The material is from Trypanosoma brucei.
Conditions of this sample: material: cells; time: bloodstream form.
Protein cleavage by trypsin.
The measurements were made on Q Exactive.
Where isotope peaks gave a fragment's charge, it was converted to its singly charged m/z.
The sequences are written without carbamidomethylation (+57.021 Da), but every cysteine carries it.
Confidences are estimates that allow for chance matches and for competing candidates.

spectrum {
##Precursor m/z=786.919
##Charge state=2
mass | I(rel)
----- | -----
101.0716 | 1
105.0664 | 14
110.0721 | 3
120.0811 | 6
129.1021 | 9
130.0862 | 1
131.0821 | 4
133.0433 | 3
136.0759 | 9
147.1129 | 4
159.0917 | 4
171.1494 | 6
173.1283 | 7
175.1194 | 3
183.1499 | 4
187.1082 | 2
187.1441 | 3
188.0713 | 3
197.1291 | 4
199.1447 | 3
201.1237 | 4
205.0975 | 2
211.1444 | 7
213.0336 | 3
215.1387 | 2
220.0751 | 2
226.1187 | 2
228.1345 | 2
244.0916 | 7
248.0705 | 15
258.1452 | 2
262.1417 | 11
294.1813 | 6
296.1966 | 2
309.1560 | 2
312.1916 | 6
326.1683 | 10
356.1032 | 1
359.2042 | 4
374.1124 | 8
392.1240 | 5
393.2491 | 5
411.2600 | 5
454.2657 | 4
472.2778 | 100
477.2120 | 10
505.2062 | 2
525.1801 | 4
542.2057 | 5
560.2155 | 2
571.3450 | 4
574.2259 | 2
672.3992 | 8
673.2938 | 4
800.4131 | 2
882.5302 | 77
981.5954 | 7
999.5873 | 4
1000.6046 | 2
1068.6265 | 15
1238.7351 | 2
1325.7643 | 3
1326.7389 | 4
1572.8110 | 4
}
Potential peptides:
- SCSGLSVPITVPLDK 99%
Modified residues: only the fixed ones; Chemical formula: C68H117N17O23S; Calculated mass: 1571.8229 Da; Share of listed intensity explained: 77%; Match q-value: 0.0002; Source protein: Cysteine peptidase (Tb06.3A7.440, Q585E3); Taxon: Trypanosoma brucei; Neutral mass: 1571.823 Da; Residues the ladder does not order: S1-C2, P12-L13
Assigned peaks:
147.1129: y1
262.1417: y2
472.2778: y4
571.3450: y5
672.3992: y6
393.2491: y7^2
882.5302: y8
981.5954: y9
1068.6265: y10
1238.7351: y12
1325.7643: y13
248.0705: b2
392.1240: b4
505.2062: b5
129.1021: y1-H2O
130.0862: y1-NH3
454.2657: y4-H2O
374.1124: b4-H2O
574.2259: b6-H2O
673.2938: b7-H2O
220.0751: a2
477.2120: a5
173.1283: int(LS-CO)
183.1499: int(PI-CO)
187.1082: int(SV)
187.1441: int(IT-CO)
197.1291: int(VP)
201.1237: int(LS)
211.1444: int(PI)
215.1387: int(IT)
258.1452: int(SGL)
294.1813: int(PIT-H2O)
312.1916: int(PIT)
326.1683: int(PLD)
411.2600: int(VPIT)
133.0433: imm. C(cam)